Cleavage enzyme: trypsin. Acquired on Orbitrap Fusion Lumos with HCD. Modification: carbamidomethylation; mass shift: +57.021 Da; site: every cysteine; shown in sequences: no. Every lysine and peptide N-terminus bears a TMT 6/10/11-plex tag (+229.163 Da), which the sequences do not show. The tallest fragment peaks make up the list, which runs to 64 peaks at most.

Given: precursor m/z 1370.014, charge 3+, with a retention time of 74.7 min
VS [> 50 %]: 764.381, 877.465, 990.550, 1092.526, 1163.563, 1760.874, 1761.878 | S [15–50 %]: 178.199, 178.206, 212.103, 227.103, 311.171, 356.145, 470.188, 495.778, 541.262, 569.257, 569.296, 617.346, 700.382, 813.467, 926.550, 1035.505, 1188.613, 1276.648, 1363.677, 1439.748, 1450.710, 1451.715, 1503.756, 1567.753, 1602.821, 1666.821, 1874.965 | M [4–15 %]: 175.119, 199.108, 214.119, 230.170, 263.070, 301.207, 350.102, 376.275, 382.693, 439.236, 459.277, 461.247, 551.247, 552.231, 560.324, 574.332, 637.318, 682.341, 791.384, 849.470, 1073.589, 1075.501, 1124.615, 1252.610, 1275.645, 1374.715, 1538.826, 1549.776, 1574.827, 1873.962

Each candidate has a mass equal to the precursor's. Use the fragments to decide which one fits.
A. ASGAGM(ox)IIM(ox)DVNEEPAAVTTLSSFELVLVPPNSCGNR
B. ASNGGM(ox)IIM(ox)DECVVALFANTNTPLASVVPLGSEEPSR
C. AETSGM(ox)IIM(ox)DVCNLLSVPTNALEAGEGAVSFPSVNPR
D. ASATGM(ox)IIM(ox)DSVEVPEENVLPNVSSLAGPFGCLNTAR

Candidate D: ASATGM(ox)IIM(ox)DSVEVPEENVLPNVSSLAGPFGCLNTAR.

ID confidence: 99%
Fragment matches: 175.119 y1, 461.247 y4, 574.332 y5, 791.384 y7, 1035.505 y9, 1092.526 y10, 1163.563 y11, 1276.648 y12, 1363.677 y13, 682.341 y13^2, 1450.710 y14, 1549.776 y15, 1760.874 y17, 1873.962 y18, 301.207 b1, 459.277 b3, 560.324 b4, 617.346 b5, 764.381 b6, 877.465 b7, 990.550 b8, 1252.610 b10, 1567.753 b13, 1666.821 b14, 1075.501 y10-NH3, 700.382 b6-CH4SO, 813.467 b7-CH4SO, 926.550 b8-CH4SO, 1073.589 b9-CH4SO, 1188.613 b10-CH4SO, 1275.645 b11-CH4SO, 1374.715 b12-CH4SO, 1503.756 b13-CH4SO, 1602.821 b14-CH4SO, 849.470 a7, 199.108 internal-PE-CO, 212.103 internal-PN, 214.119 internal-NV, 227.103 internal-PE, 263.070 internal-M(ox)D, 311.171 internal-PNV, 350.102 internal-M(ox)DS, 356.145 internal-PEE, 470.188 internal-PEEN, 569.257 internal-PEENV, 230.170 tag ion, 1451.715 y14 13C, 1761.878 y17 13C, 1874.965 y18 13C